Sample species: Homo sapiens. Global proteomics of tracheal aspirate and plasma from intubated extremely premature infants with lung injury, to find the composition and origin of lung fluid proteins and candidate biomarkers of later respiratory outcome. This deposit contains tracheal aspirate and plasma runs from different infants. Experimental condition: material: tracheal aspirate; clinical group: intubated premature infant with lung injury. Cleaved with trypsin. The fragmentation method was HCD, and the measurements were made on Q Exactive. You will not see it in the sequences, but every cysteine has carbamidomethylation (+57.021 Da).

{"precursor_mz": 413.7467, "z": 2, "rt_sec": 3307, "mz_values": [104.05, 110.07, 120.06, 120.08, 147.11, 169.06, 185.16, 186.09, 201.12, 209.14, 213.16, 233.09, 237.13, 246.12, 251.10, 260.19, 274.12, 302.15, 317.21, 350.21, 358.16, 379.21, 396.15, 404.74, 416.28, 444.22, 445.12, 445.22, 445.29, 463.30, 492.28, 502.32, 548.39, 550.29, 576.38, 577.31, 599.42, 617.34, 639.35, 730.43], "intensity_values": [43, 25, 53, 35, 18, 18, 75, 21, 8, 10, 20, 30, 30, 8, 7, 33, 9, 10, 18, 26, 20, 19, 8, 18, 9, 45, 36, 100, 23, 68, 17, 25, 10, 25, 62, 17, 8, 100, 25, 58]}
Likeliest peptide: HVIILMT
How sure: 0.98
PTMs: none
Precursor mass error: +0.7 ppm
Explained intensity: 32%
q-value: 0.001
Protein match: Complement factor B (CFB, P00751)
Protein positions: 382-388
Protein's organism: Homo sapiens
Measured neutral mass: 825.479 Da
Termini: one end was not made by the enzyme
Order taken from the database: H1-V2
Peaks accounted for: 104.05 is imm M, 110.07 is imm H, 120.06 is y1, 209.14 is a2, 233.09 is y2-H2O, 237.13 is b2, 251.10 is y2, 350.21 is b3, 404.74 is precursor-H2O++, 463.30 is b4, 548.39 is a5, 576.38 is b5